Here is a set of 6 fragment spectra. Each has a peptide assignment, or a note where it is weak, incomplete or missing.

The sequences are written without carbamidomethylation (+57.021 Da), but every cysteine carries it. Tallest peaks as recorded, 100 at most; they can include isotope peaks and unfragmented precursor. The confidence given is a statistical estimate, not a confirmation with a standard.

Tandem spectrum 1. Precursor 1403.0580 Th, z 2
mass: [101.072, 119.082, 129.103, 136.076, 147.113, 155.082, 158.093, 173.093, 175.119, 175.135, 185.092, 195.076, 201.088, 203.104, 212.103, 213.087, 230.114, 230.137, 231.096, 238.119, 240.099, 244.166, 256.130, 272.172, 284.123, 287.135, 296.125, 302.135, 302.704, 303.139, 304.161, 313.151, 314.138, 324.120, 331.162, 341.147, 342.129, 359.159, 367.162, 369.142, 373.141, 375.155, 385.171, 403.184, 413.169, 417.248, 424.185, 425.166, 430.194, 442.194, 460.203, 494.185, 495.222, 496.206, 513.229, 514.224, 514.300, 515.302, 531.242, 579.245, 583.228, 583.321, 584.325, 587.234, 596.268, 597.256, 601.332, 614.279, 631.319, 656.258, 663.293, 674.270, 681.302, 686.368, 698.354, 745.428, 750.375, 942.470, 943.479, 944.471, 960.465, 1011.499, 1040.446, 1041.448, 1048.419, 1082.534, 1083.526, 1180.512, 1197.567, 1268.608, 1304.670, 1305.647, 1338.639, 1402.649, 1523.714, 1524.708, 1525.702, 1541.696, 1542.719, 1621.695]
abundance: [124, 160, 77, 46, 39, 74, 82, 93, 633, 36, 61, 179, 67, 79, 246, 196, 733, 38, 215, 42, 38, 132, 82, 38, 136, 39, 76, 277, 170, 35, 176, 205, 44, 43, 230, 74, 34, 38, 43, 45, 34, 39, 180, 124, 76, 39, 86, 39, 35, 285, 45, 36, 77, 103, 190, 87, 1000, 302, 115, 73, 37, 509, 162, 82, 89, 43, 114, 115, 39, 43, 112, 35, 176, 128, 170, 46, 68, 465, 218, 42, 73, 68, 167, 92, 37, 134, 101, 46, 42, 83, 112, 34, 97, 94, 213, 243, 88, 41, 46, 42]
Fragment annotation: -
ID: no confident match

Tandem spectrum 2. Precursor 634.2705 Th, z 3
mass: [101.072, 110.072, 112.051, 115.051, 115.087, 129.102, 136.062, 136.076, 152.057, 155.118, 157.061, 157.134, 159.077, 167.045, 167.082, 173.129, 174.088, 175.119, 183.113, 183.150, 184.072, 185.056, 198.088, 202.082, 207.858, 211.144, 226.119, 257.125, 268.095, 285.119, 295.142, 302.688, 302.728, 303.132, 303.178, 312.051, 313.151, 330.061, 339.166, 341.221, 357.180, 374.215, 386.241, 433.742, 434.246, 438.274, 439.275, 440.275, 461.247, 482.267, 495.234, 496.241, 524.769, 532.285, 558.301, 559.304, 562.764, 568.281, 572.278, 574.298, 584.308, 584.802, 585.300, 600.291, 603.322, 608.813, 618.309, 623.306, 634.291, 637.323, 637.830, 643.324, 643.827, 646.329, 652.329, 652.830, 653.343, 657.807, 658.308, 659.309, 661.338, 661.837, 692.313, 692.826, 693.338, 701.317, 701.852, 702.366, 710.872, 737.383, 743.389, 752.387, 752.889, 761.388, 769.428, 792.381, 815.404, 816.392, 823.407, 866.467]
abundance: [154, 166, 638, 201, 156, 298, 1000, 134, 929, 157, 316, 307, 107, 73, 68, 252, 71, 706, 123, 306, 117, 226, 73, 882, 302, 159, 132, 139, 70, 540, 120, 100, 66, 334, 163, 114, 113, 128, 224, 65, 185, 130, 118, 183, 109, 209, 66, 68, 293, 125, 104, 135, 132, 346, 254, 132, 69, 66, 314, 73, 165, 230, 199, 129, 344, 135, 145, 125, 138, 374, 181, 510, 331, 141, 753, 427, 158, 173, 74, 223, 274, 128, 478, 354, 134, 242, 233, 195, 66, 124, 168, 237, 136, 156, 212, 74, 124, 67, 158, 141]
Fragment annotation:
  101.072 imm Q
  136.076 imm Y
  174.088 a2
  175.119 y1
  184.072 b2-18
  185.056 b2-17
  202.082 b2
  285.119 b3-18
  303.132 b3
  303.178 y2
  374.215 y3
  461.247 y4
  524.769 y10-98(2+)
  532.285 y5
  574.298 y11-98(2+)
  603.322 y6
  657.807 y12-98(2+)
  658.308 y12-98(2+)+i
  701.317 y13-98(2+)
  823.407 y8
ID: SNTVSS(ph)VRS(ph)GYAASAQR
Probability: 0.70
Not ruled out: SNTVS(ph)SVRS(ph)GYAASAQR - 0.15; SNT(ph)VSSVRS(ph)GYAASAQR - 0.10

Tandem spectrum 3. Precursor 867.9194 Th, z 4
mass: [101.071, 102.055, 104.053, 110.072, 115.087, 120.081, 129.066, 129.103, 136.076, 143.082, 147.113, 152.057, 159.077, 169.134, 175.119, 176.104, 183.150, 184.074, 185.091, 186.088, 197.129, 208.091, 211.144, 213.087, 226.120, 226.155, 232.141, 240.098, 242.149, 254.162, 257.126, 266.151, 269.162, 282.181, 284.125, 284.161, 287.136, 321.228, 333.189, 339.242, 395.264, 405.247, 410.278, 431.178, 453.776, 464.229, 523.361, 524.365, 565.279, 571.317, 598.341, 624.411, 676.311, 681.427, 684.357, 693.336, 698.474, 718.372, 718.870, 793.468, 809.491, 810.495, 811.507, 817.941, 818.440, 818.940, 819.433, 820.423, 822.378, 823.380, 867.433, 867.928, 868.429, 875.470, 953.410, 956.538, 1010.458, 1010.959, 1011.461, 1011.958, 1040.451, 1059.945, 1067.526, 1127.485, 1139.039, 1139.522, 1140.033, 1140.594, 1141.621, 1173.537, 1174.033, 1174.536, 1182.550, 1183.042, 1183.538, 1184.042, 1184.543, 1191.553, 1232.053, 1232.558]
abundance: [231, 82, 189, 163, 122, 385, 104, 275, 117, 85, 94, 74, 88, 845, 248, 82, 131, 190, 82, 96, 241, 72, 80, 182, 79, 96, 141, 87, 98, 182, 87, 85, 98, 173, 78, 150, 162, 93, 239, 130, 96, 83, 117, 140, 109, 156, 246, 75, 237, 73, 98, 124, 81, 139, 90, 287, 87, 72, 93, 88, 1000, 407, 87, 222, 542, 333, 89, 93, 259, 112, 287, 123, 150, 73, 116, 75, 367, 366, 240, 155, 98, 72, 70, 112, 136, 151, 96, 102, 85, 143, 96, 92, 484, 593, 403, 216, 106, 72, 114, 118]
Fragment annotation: -
ID: none found

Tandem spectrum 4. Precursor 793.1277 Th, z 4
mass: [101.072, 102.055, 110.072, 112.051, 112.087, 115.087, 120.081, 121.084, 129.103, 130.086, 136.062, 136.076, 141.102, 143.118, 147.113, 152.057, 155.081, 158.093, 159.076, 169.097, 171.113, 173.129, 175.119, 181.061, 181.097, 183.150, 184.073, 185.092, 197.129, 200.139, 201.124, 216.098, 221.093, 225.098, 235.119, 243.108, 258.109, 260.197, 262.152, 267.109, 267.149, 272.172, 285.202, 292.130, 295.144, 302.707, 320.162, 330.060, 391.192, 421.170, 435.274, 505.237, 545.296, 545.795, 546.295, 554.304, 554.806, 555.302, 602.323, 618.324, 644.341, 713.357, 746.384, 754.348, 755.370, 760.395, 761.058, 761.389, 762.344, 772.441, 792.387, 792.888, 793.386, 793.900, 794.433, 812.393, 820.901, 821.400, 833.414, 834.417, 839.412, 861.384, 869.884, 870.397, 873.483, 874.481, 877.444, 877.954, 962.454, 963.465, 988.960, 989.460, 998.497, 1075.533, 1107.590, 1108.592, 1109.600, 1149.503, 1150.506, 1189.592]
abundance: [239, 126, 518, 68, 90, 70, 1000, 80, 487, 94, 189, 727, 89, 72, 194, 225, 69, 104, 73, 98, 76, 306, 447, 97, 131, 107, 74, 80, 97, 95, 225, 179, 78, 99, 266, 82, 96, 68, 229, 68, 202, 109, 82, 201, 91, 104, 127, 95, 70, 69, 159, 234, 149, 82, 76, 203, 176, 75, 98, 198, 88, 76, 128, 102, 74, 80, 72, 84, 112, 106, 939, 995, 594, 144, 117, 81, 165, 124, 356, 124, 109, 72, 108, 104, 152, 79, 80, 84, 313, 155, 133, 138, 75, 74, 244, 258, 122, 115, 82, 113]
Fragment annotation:
  101.072 imm Q
  102.055 imm E
  112.087 imm R-17
  158.093 y1-17
  175.119 y1
  258.109 internal EAG
  262.152 y2
  285.202 b2
  391.192 y3
  505.237 y4
  554.304 b5-98
  555.302 b5-98+i
  618.324 y5
  713.357 b13-98(2+)
  746.384 y6
  762.344 b13(2+)
  792.888 precursor(4+)
  820.901 b15-98(2+)
  821.400 b15-98(2+)+i
  833.414 y7
  834.417 y7+i
  861.384 b15-17(2+)
  869.884 b15(2+)
  870.397 b15(2+)+i
  877.444 b16-98(2+)
  877.954 b16-98(2+)+i
  962.454 y8
  963.465 y8+i
  998.497 b18-98(2+)
  1075.533 y9
  1189.592 y10
ID: RKS(ph)EAGEEKEDLASQIQNLESQINESR selected as M+1
Probability: 0.99
Mods: phosphorylation on S3

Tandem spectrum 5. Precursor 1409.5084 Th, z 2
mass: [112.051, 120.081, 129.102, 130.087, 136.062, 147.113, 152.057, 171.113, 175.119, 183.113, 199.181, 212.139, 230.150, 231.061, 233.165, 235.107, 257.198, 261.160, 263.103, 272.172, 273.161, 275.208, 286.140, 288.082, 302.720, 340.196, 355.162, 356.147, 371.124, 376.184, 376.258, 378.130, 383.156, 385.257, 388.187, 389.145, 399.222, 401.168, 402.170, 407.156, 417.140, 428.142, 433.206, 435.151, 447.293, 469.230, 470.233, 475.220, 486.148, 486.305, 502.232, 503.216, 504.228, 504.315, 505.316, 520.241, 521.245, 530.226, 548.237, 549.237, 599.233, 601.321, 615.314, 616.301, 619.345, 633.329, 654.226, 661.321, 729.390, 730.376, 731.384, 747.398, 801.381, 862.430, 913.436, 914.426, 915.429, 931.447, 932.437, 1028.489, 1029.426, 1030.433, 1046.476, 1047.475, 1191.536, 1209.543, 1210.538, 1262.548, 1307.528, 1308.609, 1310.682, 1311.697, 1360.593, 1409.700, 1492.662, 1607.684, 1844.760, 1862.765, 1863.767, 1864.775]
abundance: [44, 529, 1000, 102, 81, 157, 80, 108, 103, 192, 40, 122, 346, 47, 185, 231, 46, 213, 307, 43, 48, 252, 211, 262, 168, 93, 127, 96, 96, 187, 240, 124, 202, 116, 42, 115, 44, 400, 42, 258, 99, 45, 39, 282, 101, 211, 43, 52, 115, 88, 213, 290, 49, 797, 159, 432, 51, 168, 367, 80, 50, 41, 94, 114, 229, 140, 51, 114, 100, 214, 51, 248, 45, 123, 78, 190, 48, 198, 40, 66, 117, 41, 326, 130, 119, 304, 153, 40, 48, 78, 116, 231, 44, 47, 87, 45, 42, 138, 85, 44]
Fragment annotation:
  120.081 imm F
  129.102 y1-18
  130.087 y1-17
  147.113 y1
  171.113 b2
  212.139 internal TK-18
  230.150 internal TK
  231.061 internal DD
  233.165 internal FL-28
  235.107 internal DF-28
  257.198 y2-18
  261.160 internal FL
  263.103 internal DF
  275.208 y2
  286.140 b3
  288.082 internal GDD
  376.184 internal DFL
  376.258 y3
  378.130 internal DDF
  383.156 b4-18
  401.168 b4
  402.170 b4+i
  433.206 internal DFLG
  435.151 internal GDDF
  447.293 y4
  486.305 y5-18
  504.315 y5
  505.316 y5+i
  520.241 a5
  521.245 a5+i
  530.226 b5-18
  548.237 b5
  549.237 b5+i
  619.345 y6
  633.329 a6
  661.321 b6
  729.390 y7-18
  730.376 y7-17
  731.384 y7-17+i
  747.398 y7
  801.381 b8-98
  862.430 y8
  931.447 y9-98
  932.437 y9-98+i
  1029.426 y9
  1030.433 y9+i
  1046.476 y10-98
  1047.475 y10-98+i
  1209.543 y11-98
  1210.538 y11-98+i
  1307.528 y11
  1308.609 y12-98
ID: LGDDFLGT(ph)DDDS(ph)VYDS(ph)DQDGATKK selected as M+1
Probability: 0.99
Mods: phosphorylation on T8, phosphorylation on S12 and phosphorylation on S16

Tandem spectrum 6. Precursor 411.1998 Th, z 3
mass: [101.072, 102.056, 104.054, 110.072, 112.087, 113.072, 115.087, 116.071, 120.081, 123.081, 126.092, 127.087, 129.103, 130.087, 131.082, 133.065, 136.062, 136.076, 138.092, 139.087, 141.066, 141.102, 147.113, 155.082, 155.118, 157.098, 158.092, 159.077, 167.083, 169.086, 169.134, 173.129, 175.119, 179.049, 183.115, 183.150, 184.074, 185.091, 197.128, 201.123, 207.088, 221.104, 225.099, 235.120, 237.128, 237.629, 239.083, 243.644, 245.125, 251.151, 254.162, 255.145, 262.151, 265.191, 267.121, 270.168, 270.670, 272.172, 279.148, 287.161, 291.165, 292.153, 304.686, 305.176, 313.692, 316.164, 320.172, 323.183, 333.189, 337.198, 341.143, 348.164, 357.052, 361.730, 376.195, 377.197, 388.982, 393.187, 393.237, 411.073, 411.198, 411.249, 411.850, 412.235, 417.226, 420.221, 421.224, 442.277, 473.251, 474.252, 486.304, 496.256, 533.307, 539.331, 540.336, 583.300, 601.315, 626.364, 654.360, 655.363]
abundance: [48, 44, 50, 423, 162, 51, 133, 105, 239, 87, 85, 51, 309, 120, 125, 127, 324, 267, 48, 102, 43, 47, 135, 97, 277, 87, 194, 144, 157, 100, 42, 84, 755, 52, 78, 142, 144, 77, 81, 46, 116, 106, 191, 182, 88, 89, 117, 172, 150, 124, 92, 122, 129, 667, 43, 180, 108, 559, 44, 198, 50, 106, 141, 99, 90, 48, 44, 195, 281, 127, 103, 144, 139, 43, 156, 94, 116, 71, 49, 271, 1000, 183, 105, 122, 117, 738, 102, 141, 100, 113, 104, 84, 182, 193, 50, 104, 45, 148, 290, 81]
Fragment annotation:
  110.072 imm H
  112.087 imm R-17
  158.092 y1-17
  175.119 y1
  183.150 a2
  245.125 y2-17
  262.151 y2
  316.164 y3-17
  333.189 y3
  341.143 b6-18(2+)
  411.198 precursor(3+)
  417.226 b4-98
  420.221 y4
  421.224 y4+i
  533.307 y5
  601.315 b6-98
ID: PLHS(ph)PSLSASR
Probability: 0.95
Mods: phosphorylation on S4

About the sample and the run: The sample is from Neurospora crassa. For these measurements the instrument was Q Exactive.